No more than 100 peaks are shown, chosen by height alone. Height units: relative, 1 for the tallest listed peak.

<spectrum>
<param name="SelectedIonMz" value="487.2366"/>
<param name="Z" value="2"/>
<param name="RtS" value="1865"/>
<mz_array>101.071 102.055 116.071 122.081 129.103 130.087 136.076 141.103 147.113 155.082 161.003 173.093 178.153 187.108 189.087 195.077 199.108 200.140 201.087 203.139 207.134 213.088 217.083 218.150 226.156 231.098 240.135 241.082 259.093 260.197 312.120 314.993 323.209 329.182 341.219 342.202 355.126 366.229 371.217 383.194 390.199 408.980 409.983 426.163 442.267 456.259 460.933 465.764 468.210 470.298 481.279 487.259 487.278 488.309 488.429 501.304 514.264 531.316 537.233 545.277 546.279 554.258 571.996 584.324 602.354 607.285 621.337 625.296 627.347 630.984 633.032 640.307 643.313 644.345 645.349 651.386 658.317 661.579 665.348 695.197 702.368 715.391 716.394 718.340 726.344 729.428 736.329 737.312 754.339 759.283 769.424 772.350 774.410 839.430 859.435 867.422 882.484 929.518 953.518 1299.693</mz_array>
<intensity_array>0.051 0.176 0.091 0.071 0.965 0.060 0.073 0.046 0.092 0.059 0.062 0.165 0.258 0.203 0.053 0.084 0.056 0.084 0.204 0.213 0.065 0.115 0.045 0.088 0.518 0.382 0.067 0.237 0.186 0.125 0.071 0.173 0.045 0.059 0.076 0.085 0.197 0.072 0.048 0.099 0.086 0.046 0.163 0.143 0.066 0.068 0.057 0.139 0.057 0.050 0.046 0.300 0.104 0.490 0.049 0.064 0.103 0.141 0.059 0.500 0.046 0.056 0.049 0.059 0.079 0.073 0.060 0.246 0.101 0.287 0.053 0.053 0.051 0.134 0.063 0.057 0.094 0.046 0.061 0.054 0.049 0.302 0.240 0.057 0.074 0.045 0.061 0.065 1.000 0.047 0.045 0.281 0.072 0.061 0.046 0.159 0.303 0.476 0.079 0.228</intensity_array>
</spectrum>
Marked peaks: 102.055 a1; 116.071 y1; 226.156 y2-H2O; 231.098 a2; 241.082 b2-H2O; 259.093 b2; 312.120 b3-H2O; 323.209 y3-H2O; 341.219 y3; 468.210 b5-H2O; 481.279 y5-CH4SO; 545.277 y5; 546.279 y5 iso1; 644.345 y6; 645.349 y6 iso1; 651.386 y7-CH4SO
Hits:
- EEAVGM(ox)PKP (near certain)
Formula: C41H68N10O15S
Theoretical neutral mass: 972.4586 Da
Error: +0.0 ppm
Backbone bonds with an ion: 5 of 8
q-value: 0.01
Neutral mass: 972.459 Da
Stretches of unproven order: G5-M6, P7-K8

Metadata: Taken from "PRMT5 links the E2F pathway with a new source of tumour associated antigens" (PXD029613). The sample was prepared from Homo sapiens. The sample: strain: HCT116; material: colon cancer cells. Proteolytic digestion was not part of the sample preparation. Mass spectrometer used: Orbitrap Fusion Lumos.